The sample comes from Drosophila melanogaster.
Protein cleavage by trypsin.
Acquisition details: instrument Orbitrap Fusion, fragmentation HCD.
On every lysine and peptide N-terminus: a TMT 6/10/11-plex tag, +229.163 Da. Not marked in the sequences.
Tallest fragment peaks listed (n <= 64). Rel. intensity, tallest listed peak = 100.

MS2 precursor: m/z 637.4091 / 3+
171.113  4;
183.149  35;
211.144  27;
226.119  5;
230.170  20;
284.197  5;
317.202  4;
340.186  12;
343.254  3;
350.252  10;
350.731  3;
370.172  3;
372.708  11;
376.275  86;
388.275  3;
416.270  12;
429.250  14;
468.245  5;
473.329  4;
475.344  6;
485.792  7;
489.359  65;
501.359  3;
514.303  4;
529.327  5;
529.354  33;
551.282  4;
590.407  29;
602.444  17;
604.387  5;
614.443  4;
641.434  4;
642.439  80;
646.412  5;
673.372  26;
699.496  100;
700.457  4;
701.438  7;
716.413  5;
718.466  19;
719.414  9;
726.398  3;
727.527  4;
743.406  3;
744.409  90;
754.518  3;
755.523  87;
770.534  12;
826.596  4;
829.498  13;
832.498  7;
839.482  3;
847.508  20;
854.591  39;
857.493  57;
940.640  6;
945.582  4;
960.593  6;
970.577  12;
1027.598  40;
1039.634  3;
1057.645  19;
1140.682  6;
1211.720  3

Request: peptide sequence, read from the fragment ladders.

Precursor m/z = 637.4091, charge = 3+, neutral mass = 1909.205 Da.

y ions: C-terminus first, starting mass water plus a proton (19.018):
y1 376.275: +357.257 = K(+229.16)
y2 489.359: +113.084 = L/I
y3 602.444: +113.085 = L/I
y4 699.496: +97.052 = P
y5 770.534: +71.038 = A
y7 940.640: +170.106 = maybe A + V, or G + L/I; order not shown
How far from the last y ion to MH+? 969.57 = a gap (residues unknown)

b-ion ladder, read starting at the N-terminus, from a single proton (1.007):
b1 343.254: +342.247 = L/I with the terminal +229.16
b 673.372: +330.118 = a gap (residues unknown)
b 744.409: +71.037 = A
b 857.493: +113.084 = L/I
b 970.577: +113.084 = L/I
b 1027.598: +57.021 = G
b 1140.682: +113.084 = L/I
b 1211.720: +71.038 = A

From these steps alone: L[gap 330.118]ALLGLAPLLK. Leu and Ile weigh the same, so both are written L.

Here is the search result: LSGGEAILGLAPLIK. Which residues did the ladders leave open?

330.118 Da is SGGE, whose residues add up to 330.118.
Peptide mass: 1909.202 Da (calculated).

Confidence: 99%
Peaks accounted for:
| m/z | ion |
|---|---|
| 699.496 | y4 |
| 744.409 | b6 |
| 376.275 | y1 |
| 489.359 | y2 |
| 857.493 | b7 |
| 1027.598 | b9 |
| 183.149 | int. PL-CO |
| 211.144 | int. PL |
| 673.372 | b5 |
| 230.170 | tag ion |
| 602.444 | y3 |
| 829.498 | a7 |
| 970.577 | b8 |
| 770.534 | y5 |
| 350.252 | y4++ |
| 940.640 | y7 |
| 1140.682 | b10 |
| 284.197 | int. ILG |
| 716.413 | a6 |
| 171.113 | int. LG |
| 726.398 | b6-H2O |
| 839.482 | b7-H2O |
| 343.254 | b1 |
| 1211.720 | b11 |